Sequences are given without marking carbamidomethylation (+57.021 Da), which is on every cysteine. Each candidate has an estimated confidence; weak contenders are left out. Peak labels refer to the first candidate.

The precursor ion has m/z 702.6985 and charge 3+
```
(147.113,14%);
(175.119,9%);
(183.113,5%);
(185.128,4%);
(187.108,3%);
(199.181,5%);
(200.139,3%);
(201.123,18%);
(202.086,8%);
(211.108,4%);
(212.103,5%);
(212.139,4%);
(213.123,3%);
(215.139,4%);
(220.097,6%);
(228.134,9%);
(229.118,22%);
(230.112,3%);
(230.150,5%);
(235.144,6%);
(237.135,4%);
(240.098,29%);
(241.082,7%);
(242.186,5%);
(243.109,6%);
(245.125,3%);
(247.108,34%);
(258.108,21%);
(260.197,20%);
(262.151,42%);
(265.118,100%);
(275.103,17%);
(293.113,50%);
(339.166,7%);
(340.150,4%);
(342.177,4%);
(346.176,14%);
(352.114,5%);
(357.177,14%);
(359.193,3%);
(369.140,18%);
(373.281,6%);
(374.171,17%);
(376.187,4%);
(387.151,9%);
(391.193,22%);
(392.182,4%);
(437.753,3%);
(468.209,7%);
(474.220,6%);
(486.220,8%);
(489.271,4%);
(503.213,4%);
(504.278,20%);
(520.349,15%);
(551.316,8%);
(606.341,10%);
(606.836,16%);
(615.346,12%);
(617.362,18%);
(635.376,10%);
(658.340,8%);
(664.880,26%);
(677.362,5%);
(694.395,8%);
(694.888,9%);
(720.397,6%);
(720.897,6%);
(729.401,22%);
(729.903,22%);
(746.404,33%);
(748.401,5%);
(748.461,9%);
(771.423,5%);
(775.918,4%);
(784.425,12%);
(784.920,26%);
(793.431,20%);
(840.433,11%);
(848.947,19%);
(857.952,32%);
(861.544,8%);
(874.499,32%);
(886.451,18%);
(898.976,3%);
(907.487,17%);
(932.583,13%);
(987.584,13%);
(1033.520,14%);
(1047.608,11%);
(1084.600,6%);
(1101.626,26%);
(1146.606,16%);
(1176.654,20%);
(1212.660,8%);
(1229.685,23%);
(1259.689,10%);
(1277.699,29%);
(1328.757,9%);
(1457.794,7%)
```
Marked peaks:
175.12	y1 +R
262.15	y2 +S
391.19	y3 +E
504.28	y4 +I
617.36	y5 +L
746.40	y6 +E
874.50	y7 +K
437.75	y7(2+)
987.58	y8 +L
1101.63	y9 +N
551.32	y9(2+)
1229.69	y10 +Q
615.35	y10(2+)
1328.76	y11 +V
664.88	y11(2+)
1457.79	y12 +E
729.40	y12(2+)
793.43	y13(2+) +Q
857.95	y14(2+) +E
907.49	y15(2+) +V
293.11	b2 +EY
392.18	b3 +V
245.13	y2-NH3
1084.60	y9-NH3
1212.66	y10-NH3
606.34	y10-H2O(2+)
606.84	y10-NH3(2+)
720.40	y12-H2O(2+)
784.43	y13-H2O(2+)
784.92	y13-NH3(2+)
848.95	y14-H2O(2+)
898.98	y15-NH3(2+)
275.10	b2-H2O
374.17	b3-H2O
503.21	b4-H2O
265.12	a2
200.14	int(VQ-CO)
201.12	int(VE-CO)
211.11	int(VE-H2O)
228.13	int(VQ)
229.12	int(VE)
230.11	int(EQ-CO)
240.10	int(EQ-H2O)
242.19	int(LK)
243.11	int(QN)
258.11	int(EQ)
339.17	int(VEQ-H2O)
342.18	int(VQN)
357.18	int(VEQ)
369.14	int(EQE-H2O)
387.15	int(EQE)
486.22	int(VEQE)
720.90	y12-H2O(2+) isotope
729.90	y12(2+) isotope
Hits:
* EYVEQEVQNLKELIESR (99%)
Precursor mass error: +4.6 ppm; Matched intensity: 68%; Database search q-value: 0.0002; Protein's organism: Acetivibrio thermocellus; Observed mass: 2105.074 Da; Residues whose order the peaks leave open: E1-Y2
Probably co-isolated: KTEDALIDFLLK/2 at m/z 703.40, with y1 147.11, b2 230.15, y2 260.20, b3 359.19, y3 373.28, b4 474.22, y4 520.35, y5 635.38, b6 658.34, y6 748.46, b7 771.42, y7 861.54, b8 886.45, y8 932.58, b9 1033.52, y9 1047.61, b10 1146.61, y10 1176.65, b11 1259.69, y11 1277.70

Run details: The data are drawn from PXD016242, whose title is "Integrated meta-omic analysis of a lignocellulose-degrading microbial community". Sample details: organism: SEM1b microbial consortium (Ruminiclostridium thermocellum, Coprothermobacter proteolyticus, Methanothermobacter thermautotrophicus and others); material: cells from culture; medium: spruce cellulose medium; time: 23 h. The enzyme used for digestion was trypsin. Instrument = Q Exactive; fragmentation = HCD.